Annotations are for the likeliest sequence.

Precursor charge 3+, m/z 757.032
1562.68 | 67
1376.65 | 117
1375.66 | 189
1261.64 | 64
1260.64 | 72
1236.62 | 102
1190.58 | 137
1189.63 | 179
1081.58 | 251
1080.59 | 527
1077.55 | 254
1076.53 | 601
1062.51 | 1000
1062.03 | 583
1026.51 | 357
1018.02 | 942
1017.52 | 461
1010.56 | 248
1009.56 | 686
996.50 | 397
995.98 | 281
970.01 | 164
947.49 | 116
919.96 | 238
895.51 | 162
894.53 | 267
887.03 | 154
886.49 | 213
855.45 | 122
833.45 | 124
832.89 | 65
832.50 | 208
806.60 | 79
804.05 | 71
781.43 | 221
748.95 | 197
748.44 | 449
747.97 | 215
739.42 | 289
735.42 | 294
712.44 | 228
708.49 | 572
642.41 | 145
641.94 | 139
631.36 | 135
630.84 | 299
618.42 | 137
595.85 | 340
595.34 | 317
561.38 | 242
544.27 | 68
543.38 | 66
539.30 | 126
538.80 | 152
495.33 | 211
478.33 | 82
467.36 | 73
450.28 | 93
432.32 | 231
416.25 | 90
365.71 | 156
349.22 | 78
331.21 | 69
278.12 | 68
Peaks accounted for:
| m/z | ion |
|---|---|
| 1009.56 | y_8 |
| 1076.53 | b_9 |
| 1062.03 | b_18(2+) |
| 708.49 | y_6 |
| 1080.59 | y_9 |
| 1017.52 | b_17-H2O(2+) |
| 1026.51 | b_17(2+) |
| 595.34 | b_10(2+) |
| 630.84 | b_11(2+) |
| 894.53 | y_7 |
| 1077.55 | b_9+i |
| 1081.58 | y_9+i |
| 1010.56 | y_8+i |
| 561.38 | y_5 |
| 432.32 | y_4 |
| 781.43 | b_13(2+) |
| 832.50 | b_7 |
| 1375.66 | b_12 |
| 1189.63 | b_10 |
| 970.01 | b_16(2+) |
| 895.51 | y_7+i |
| 538.80 | b_9(2+) |
| 1190.58 | b_10+i |
| 1376.65 | b_12+i |
| 947.49 | b_8 |
| 1260.64 | b_11 |
| 331.21 | y_3 |
| 544.27 | y_5-NH3 |
| 543.38 | y_5-H2O |
| 1261.64 | b_11+i |
Peptide call: (+43.01)-VAREEGFDEIADWFETLAK (medium)

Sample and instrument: The sample was sourced from Acidithiobacillus caldus. Protein digestion was performed with trypsin. Instrument for these spectra: LTQ Orbitrap Elite. MS2 resolution: low (0.5 m/z tolerance).